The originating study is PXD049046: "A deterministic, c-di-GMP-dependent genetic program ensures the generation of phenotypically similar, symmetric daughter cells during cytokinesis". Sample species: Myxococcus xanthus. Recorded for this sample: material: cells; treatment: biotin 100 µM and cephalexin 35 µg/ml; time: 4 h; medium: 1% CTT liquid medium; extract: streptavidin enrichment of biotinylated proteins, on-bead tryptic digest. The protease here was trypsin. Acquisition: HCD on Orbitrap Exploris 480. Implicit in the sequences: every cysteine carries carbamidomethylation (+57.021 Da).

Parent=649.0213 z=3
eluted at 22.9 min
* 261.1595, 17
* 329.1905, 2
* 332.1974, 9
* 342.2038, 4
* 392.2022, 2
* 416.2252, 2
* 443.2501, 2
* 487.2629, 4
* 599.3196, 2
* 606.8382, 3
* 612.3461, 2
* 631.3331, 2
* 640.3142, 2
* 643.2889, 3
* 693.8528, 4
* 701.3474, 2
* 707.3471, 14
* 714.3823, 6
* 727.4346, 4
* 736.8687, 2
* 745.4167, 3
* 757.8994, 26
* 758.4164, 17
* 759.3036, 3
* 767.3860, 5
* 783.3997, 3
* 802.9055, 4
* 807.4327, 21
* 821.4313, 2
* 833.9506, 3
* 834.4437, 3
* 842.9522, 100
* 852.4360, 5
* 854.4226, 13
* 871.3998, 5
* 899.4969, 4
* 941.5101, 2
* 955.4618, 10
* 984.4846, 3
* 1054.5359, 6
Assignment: FIAVSNTPVRDEQLSLR, fairly confident
Modifications: none
Mass error: -0.4 ppm
Intensity explained: 60%
Cleavages seen: 7 of 16
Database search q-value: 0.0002
Protein match: Glycine--tRNA ligase beta subunit (glyS, Q1D7R9)
Species: Myxococcus xanthus
Precursor neutral mass: 1944.042 Da
Residues whose order the peaks leave open: N6-T7, P8-D11, E12-R17
Fragment assignments: y6 = 745.4167; y10++ = 606.8382; y12++ = 714.3823; y13++ = 757.8994; y14++ = 807.4327; y15++ = 842.9522; y16++ = 899.4969; b2 = 261.1595; b3 = 332.1974; y15-H2O++ = 833.9506; y15-NH3++ = 834.4437